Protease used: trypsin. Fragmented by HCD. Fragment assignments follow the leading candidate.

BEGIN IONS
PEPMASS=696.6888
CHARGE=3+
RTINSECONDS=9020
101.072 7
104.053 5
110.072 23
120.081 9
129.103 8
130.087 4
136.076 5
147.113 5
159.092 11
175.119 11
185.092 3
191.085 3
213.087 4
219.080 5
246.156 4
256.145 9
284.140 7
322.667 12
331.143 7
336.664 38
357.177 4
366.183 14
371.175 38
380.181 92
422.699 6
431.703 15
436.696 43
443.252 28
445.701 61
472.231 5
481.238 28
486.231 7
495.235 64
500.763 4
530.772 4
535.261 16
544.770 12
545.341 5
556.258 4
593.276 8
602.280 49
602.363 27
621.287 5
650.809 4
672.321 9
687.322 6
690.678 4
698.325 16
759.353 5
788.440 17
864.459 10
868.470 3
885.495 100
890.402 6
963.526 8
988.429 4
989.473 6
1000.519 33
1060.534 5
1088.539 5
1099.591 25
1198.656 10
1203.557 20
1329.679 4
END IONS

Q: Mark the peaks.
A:
* 175.12 = y1
* 246.16 = y2
* 545.34 = y5
* 602.36 = y6
* 788.44 = y7
* 885.50 = y8
* 443.25 = y8^2
* 1000.52 = y9
* 500.76 = y9^2
* 1099.59 = y10
* 1198.66 = y11
* 535.26 = b5
* 672.32 = b6
* 336.66 = b6^2
* 759.35 = b7
* 380.18 = b7^2
* 890.40 = b8
* 445.70 = b8^2
* 495.24 = b9^2
* 1088.54 = b10
* 544.77 = b10^2
* 1203.56 = b11
* 602.28 = b11^2
* 650.81 = b12^2
* 868.47 = y8-NH3
* 371.18 = b7-H2O^2
* 436.70 = b8-H2O^2
* 486.23 = b9-H2O^2
* 593.28 = b11-H2O^2
* 1060.53 = a10
* 690.68 = p-H2O^3
* 185.09 = int. DP-CO
* 191.09 = int. SM-CO
* 213.09 = int. DP
* 219.08 = int. SM
* 256.15 = int. PW-CO
* 284.14 = int. PW
* 104.05 = immonium M
* 110.07 = immonium H
* 136.08 = immonium Y
* 159.09 = immonium W

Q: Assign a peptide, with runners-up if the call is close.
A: RASYGHSMVVDPWGTVVAR, secure